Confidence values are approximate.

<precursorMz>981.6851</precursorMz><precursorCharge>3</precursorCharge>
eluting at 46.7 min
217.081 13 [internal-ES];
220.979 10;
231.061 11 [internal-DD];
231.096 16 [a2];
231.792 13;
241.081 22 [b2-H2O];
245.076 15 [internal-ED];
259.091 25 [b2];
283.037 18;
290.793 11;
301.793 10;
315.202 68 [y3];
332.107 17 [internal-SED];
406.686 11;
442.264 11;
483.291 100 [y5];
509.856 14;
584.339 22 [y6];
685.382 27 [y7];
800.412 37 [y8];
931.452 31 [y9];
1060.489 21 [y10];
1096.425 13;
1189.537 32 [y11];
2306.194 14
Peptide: EESEDEDDDDEDDSEEEMDTTPAPAK, 0.90
Mods: none
Calculated mass: 2942.0415 Da
Precursor mass error: -2.7 ppm
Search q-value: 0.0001
Observed mass: 2942.033 Da
Residues whose order the peaks leave open: S3-E15, P22-A23, P24-K26

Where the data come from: Taxonomy: Sparus aurata. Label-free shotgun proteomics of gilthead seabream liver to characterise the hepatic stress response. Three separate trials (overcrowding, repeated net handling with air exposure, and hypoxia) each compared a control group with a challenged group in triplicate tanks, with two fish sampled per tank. Experimental condition: material: liver; trial: overcrowding; time: 54 days. The protease here was trypsin. MS used: Q Exactive.